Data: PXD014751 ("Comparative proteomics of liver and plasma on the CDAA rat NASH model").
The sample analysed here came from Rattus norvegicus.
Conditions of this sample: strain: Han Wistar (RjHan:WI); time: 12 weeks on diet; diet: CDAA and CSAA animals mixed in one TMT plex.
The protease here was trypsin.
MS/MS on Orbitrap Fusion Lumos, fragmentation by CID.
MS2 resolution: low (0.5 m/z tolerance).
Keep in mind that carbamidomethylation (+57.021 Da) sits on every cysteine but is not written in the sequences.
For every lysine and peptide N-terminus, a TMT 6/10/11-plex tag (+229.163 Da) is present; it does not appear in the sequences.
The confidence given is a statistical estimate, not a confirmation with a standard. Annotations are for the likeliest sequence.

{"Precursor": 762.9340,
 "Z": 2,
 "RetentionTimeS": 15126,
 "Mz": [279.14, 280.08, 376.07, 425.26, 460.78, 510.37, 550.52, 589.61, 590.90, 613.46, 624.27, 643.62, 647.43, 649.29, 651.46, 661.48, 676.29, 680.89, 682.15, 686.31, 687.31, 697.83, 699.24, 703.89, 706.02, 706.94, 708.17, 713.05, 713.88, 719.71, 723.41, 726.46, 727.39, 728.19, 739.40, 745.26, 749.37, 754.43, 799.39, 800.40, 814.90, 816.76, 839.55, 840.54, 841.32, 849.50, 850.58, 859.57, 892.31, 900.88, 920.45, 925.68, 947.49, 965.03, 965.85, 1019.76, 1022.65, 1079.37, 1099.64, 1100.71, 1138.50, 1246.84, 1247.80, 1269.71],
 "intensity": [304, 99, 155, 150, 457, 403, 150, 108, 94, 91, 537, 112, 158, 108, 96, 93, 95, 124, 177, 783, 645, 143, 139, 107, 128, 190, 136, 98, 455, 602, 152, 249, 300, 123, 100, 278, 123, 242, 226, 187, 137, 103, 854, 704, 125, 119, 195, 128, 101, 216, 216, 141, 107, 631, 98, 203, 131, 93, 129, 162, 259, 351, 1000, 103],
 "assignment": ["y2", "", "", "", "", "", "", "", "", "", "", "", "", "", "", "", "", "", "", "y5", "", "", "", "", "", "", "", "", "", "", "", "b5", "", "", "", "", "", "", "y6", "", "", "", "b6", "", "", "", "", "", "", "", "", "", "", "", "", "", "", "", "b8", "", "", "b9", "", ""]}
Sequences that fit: {"NIIGVIPYFPY": 0.98}
PTMs: only the fixed ones | Formula: C74[13C]4H114N13[15N]O17 | Precursor error: -3.7 ppm | Intensity explained: 19% | Bond coverage: 4 of 10 | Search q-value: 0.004 | Source protein: Phosphoribosyl pyrophosphate synthase-associated protein 1 (Prpsap1, Q63468) | Position in protein: 91-101 | Organism: Rattus norvegicus | Precursor neutral mass: 1523.853 Da | Order not fixed by the main ion series: N1-V5, P7-Y8, P10-Y11